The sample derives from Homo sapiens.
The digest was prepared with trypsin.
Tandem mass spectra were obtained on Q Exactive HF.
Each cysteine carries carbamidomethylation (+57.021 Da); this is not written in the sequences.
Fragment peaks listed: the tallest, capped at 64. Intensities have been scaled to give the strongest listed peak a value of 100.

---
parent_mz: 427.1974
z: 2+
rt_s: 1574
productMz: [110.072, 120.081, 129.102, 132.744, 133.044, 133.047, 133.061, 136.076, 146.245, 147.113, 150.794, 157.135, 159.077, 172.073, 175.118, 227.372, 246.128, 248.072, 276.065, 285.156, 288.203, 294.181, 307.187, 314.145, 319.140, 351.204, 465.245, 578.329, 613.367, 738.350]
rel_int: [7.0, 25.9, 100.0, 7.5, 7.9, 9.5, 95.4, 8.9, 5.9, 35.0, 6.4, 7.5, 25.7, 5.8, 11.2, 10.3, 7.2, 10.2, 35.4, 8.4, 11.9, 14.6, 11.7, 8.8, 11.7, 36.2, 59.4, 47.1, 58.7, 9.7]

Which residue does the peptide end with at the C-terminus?
Lysine (K)

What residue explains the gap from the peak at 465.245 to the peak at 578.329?
The step is 113.084; leucine or isoleucine (L/I) has residue mass 113.084 and matches it.

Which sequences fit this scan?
{"DCINGFK": "99%"}

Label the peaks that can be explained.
{"imm(F)": 120.081, "y1-H2O": 129.102, "imm(C(cam))": 133.044, "y1": 147.113, "a2": 248.072, "b2": 276.065, "int ING": 285.156, "y2": 294.181, "int NGF": 319.140, "y3": 351.204, "y4": 465.245, "y5": 578.329}

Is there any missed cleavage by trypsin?
None present.

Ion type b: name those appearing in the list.
b2.